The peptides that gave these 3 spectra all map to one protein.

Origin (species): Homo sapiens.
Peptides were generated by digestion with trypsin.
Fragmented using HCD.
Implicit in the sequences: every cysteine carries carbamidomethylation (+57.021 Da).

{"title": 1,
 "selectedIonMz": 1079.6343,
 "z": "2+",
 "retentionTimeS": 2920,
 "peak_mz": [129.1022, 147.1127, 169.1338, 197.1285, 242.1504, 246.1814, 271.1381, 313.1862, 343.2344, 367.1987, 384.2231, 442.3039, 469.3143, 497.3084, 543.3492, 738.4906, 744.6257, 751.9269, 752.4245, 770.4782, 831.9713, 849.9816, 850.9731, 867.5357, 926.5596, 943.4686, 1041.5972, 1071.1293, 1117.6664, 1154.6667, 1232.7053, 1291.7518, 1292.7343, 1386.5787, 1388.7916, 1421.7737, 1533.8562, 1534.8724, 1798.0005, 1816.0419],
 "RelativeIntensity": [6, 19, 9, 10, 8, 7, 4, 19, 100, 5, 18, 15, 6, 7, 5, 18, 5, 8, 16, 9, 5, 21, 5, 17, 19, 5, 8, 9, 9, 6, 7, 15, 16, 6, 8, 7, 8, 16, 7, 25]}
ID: IQAALKLEHIDGVNLTVPVK, probability 99%
Assignments: 129.1022 -> y1-H2O | 147.1127 -> y1 | 169.1338 -> internal-VP-CO | 197.1285 -> internal-VP | 242.1504 -> b2 | 246.1814 -> y2 | 271.1381 -> internal-QAA | 313.1862 -> b3 | 343.2344 -> y3 | 367.1987 -> b4-NH3 | 384.2231 -> b4 | 442.3039 -> y4 | 469.3143 -> a5 | 497.3084 -> b5 | 543.3492 -> y5 | 738.4906 -> b7 | 751.9269 -> b14++ | 770.4782 -> y7 | 849.9816 -> b16-H2O++ | 867.5357 -> b8 | 926.5596 -> y9 | 1041.5972 -> y10 | 1071.1293 -> p-NH3++ | 1117.6664 -> b10 | 1154.6667 -> y11 | 1232.7053 -> b11 | 1291.7518 -> y12 | 1388.7916 -> b13 | 1533.8562 -> y14 | 1798.0005 -> b17-H2O | 1816.0419 -> b17

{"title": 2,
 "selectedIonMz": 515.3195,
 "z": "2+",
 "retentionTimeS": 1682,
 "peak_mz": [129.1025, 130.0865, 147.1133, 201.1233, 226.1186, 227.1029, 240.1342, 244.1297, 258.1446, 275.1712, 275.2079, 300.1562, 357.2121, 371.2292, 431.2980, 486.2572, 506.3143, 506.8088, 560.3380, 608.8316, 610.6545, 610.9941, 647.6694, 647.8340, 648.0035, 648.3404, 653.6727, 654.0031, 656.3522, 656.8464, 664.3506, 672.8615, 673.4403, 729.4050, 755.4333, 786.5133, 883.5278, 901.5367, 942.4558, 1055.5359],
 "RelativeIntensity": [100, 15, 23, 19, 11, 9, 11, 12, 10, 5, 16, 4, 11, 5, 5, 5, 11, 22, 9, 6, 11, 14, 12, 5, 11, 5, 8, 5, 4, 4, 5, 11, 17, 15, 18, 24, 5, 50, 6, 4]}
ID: KDILEGVKK, probability 99%
Assignments: 129.1025 -> y1-H2O | 130.0865 -> y1-NH3 | 147.1133 -> y1 | 226.1186 -> b2-H2O | 227.1029 -> b2-NH3 | 244.1297 -> b2 | 275.2079 -> y2 | 300.1562 -> internal-LEG | 357.2121 -> b3 | 431.2980 -> y4 | 506.3143 -> p-H2O++ | 506.8088 -> p-NH3++ | 560.3380 -> y5 | 755.4333 -> b7 | 786.5133 -> y7 | 883.5278 -> b8 | 901.5367 -> y8

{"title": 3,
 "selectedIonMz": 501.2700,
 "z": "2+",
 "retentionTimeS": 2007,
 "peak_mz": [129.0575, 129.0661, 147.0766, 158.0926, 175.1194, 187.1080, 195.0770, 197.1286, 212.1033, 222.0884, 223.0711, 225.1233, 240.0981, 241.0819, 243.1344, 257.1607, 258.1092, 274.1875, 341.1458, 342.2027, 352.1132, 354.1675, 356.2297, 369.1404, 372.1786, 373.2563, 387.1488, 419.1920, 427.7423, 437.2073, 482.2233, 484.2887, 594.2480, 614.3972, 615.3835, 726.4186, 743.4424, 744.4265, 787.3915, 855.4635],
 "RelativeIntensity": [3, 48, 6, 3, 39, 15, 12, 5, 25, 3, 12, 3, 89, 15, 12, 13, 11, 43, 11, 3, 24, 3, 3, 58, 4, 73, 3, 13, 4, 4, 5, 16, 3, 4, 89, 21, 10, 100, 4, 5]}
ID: EQELQ[Deamidated]VVR, probability 99%
Assignments: 158.0926 -> y1-NH3 | 175.1194 -> y1 | 225.1233 -> internal-EL-H2O | 240.0981 -> b2-H2O | 241.0819 -> b2-NH3 | 243.1344 -> internal-EL | 257.1607 -> y2-NH3 | 258.1092 -> b2 | 274.1875 -> y2 | 342.2027 -> internal-LQ[Deamidated]V | 354.1675 -> internal-ELQ[Deamidated]-H2O | 356.2297 -> y3-NH3 | 369.1404 -> b3-H2O | 372.1786 -> internal-ELQ[Deamidated] | 373.2563 -> y3 | 387.1488 -> b3 | 427.7423 -> y7-H2O++ | 482.2233 -> b4-H2O | 484.2887 -> y4-H2O | 615.3835 -> y5 | 726.4186 -> y6-H2O | 744.4265 -> y6 | 855.4635 -> y7-NH3

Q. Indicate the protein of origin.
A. Mitochondrial mRNA pseudouridine synthase RPUSD3 (RPUSD3, Q6P087).

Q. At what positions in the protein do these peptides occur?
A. EQELQVVR (125-132), IQAALKLEHIDGVNLTVPVK (186-205), KDILEGVKK (210-218).

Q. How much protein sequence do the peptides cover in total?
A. Residue count: 37 covered of 351 total (11%).